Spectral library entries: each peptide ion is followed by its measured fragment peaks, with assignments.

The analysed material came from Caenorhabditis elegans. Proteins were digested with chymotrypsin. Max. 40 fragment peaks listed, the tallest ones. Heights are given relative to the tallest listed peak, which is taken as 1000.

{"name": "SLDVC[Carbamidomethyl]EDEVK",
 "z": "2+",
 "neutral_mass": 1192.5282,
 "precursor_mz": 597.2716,
 "productMz": [128.107, 129.102, 130.086, 133.043, 147.113, 169.097, 173.129, 187.108, 201.124, 215.103, 229.119, 245.077, 246.181, 260.107, 285.156, 290.081, 298.140, 316.151, 323.172, 351.135, 357.214, 368.161, 374.120, 375.225, 405.108, 490.252, 504.177, 506.156, 516.141, 534.151, 601.284, 605.225, 619.204, 619.295, 633.219, 748.246, 779.325, 878.393, 975.409, 993.419],
 "y": [20, 81, 21, 39, 49, 21, 1000, 107, 257, 26, 38, 33, 72, 30, 50, 80, 21, 260, 30, 29, 65, 19, 30, 53, 152, 102, 37, 33, 23, 176, 23, 32, 45, 89, 59, 69, 320, 161, 23, 367],
 "ann": ["", "y1-H2O", "y1-NH3", "imm C(cam)", "y1", "", "a2", "internal DV-CO", "b2", "internal DV", "internal LD", "internal ED", "y2", "internal VC[Carbamidomethyl]", "", "internal C[Carbamidomethyl]E", "b3-H2O", "b3", "", "", "y3-H2O", "", "internal EDE", "y3", "internal C[Carbamidomethyl]ED", "y4", "internal DVC[Carbamidomethyl]E", "", "", "internal C[Carbamidomethyl]EDE", "y5-H2O", "", "", "y5", "", "", "y6", "y7", "y8-H2O", "y8"]}
ID confidence: very high, 99%

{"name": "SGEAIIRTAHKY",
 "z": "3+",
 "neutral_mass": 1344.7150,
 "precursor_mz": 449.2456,
 "productMz": [129.102, 136.076, 145.061, 157.133, 159.077, 187.072, 201.087, 258.109, 266.162, 274.104, 293.150, 310.177, 550.813, 594.348, 598.404, 626.399, 664.426, 692.421, 707.432, 735.463, 755.442, 763.459, 775.422, 784.468, 812.464, 820.517, 846.495, 864.505, 888.507, 891.554, 892.502, 909.565, 921.528, 949.522, 1020.597, 1072.627, 1077.619, 1146.640, 1247.687, 1258.693],
 "y": [1000, 182, 503, 131, 121, 326, 146, 229, 208, 180, 184, 565, 165, 165, 110, 199, 134, 181, 400, 363, 159, 563, 163, 109, 203, 324, 109, 200, 333, 588, 264, 120, 328, 392, 247, 289, 308, 240, 454, 160],
 "ann": ["", "imm Y", "b2", "", "", "", "", "internal GEA", "", "b3", "y2-NH3", "y2", "", "", "", "", "", "", "", "", "", "", "y6", "", "", "", "", "", "y7", "", "", "", "", "", "", "y9", "", "b11-H2O", "", "y11"]}
ID confidence: very high, 99%

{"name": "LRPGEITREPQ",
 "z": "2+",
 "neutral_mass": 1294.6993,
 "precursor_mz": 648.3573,
 "productMz": [120.081, 129.102, 147.076, 155.081, 159.076, 166.086, 187.072, 211.145, 226.119, 226.155, 240.134, 244.093, 244.129, 253.166, 270.193, 284.125, 462.275, 512.746, 553.311, 575.324, 583.299, 584.377, 618.201, 630.319, 639.351, 666.392, 743.406, 767.377, 783.398, 906.518, 929.468, 1007.568, 1024.479, 1024.591, 1026.524, 1035.559, 1052.588, 1167.649, 1250.690, 1278.686],
 "y": [74, 252, 72, 50, 48, 134, 57, 60, 48, 50, 74, 47, 240, 588, 206, 66, 101, 66, 47, 51, 52, 63, 110, 52, 81, 46, 70, 45, 57, 74, 84, 102, 104, 182, 1000, 218, 157, 265, 115, 170],
 "ann": ["", "", "y1", "internal PG", "internal GE-CO", "", "internal GE", "", "y2-H2O", "", "", "", "y2", "b2-NH3", "b2", "internal PGE", "b8++", "", "b5", "b10++", "y10-NH3++", "", "", "y5", "precursor-H2O++", "b6", "y6", "", "", "b8-NH3", "y8", "", "", "a9", "y9", "b9-NH3", "b9", "", "", ""]}
ID confidence: very high, 99%

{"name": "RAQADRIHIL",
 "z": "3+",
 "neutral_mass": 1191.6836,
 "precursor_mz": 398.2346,
 "productMz": [110.071, 120.081, 129.102, 132.102, 136.076, 166.086, 183.149, 207.113, 219.149, 223.155, 228.146, 228.171, 245.186, 252.109, 356.204, 379.257, 427.241, 525.242, 542.269, 559.296, 655.363, 656.349, 670.375, 681.343, 698.369, 751.421, 764.416, 766.432, 783.459, 793.443, 794.428, 810.470, 811.454, 861.469, 903.492, 920.518, 931.488, 948.513, 1033.602, 1079.607],
 "y": [259, 146, 105, 35, 49, 26, 27, 56, 50, 34, 27, 28, 26, 29, 43, 32, 29, 39, 196, 68, 29, 30, 81, 135, 677, 110, 26, 72, 106, 28, 82, 133, 62, 36, 238, 1000, 55, 542, 101, 36],
 "ann": ["imm H", "", "", "y1", "", "", "", "", "", "", "b2", "", "y2", "", "b3", "", "b4", "b5-NH3", "b5", "", "", "", "a6", "b6-NH3", "b6", "", "", "", "a7", "b7-H2O", "b7-NH3", "", "b7", "", "", "a8", "b8-NH3", "b8", "", ""]}
ID confidence: very high, 99%